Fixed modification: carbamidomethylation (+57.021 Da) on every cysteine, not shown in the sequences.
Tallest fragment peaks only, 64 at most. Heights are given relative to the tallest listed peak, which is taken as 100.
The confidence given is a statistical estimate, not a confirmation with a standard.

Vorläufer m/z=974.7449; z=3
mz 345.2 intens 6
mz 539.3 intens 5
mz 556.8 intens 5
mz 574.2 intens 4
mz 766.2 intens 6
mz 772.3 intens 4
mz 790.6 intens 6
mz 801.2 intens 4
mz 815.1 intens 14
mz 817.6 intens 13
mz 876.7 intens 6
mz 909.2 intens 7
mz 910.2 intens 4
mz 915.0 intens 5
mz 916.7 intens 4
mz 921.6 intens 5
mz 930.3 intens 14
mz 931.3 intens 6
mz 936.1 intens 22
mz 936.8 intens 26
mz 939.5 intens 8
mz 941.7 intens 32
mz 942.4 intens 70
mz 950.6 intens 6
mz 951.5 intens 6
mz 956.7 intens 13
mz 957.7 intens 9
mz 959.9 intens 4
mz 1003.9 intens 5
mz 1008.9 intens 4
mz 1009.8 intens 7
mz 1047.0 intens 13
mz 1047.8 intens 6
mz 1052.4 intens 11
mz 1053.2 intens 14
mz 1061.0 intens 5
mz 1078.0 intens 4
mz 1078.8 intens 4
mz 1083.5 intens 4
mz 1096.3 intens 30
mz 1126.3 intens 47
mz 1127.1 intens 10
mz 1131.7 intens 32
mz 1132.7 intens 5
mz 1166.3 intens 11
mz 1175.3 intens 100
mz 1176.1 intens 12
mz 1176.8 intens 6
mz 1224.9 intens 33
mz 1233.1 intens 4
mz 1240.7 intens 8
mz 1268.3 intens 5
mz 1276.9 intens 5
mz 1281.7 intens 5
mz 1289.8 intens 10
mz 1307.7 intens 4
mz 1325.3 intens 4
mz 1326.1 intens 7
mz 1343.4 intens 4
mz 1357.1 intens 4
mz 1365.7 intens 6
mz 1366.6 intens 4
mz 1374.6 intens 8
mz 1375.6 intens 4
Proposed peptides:
* ASDNSVSASSSTAERES[Phospho]DEDSSNALAVR (confidence 90%)
Mods: phosphorylation on S17
Monoisotopic mass: 2921.2160 Da
Error: -1.1 ppm
Bond coverage: 13 of 27
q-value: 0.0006
Precursor neutral mass: 2921.213 Da
Stretches of unproven order: A1-N4, S11-T12, A13-E14, R15-E16, S17-D20, S21-A24, A26-R28
Annotated peaks:
345.2  y3 +AVR
817.6  y8
815.1  y14^2+
915.0  y16^2+ +AE
1008.9  y18^2+ +ST
1052.4  y19^2+ +S
1096.3  y20^2+ +S
1131.7  y21^2+ +A
1175.3  y22^2+ +S
1224.9  y23^2+ +V
1268.3  y24^2+ +S
574.2  b6
790.6  b16^2+
1233.1  b24^2+
1289.8  b25^2+ +L
959.9  y18-H3PO4^2+
1047.0  y20-H3PO4^2+
1126.3  y22-H3PO4^2+
1047.8  b21-H3PO4^2+
1240.7  b25-H3PO4^2+
956.7  y17-H2O^2+ or y17-NH3^2+
1166.3  y22-H2O^2+ or y22-NH3^2+
1374.6  y13-H3PO4 or b27^2+
942.4  precursor-H3PO4^3+

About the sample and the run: Material from Arabidopsis thaliana was analysed. Recorded for this sample: material: guard cell protoplasts; extract: phosphopeptide enrichment (HAMMOC titania). Peptides were generated by digestion with trypsin. MS/MS acquired on LTQ Orbitrap. MS2 resolution: low (0.5 m/z tolerance).